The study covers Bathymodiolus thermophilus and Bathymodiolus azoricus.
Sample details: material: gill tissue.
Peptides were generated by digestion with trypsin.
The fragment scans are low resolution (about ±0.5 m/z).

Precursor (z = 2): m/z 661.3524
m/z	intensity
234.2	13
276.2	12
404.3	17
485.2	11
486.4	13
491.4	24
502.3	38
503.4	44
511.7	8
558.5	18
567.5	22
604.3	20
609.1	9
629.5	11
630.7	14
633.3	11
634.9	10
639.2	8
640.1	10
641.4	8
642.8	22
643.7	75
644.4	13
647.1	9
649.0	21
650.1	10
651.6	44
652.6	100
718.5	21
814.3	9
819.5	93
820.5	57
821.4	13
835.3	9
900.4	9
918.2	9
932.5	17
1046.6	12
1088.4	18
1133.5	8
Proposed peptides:
* STSNITNLSGLSK (0.99)
Chemical formula: C54H96N16O22; Calculated mass: 1320.6885 Da; Mass error: +1.3 ppm; Matched intensity: 58%; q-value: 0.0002; Neutral mass: 1320.690 Da; Residues whose order the peaks leave open: S1-T2, T6-L8, G10-L11, S12-K13
Matched peaks:
  234.2 y(2)+
  276.2 b(3)+
  404.3 y(4)+
  485.2 b(5)-H2O+
  486.4 b(5)-NH3+
  491.4 y(5)+
  503.4 b(5)+
  567.5 y(11)++
  604.3 b(6)+ or y(6)+
  652.6 prec-H2O++
  718.5 y(7)+ or b(7)+
  814.3 b(8)-NH3+
  819.5 y(8)+
  820.5 y(8)+ M+1
  900.4 b(9)-H2O+
  932.5 y(9)+
  1046.6 y(10)+
  1088.4 b(11)+
  1133.5 y(11)+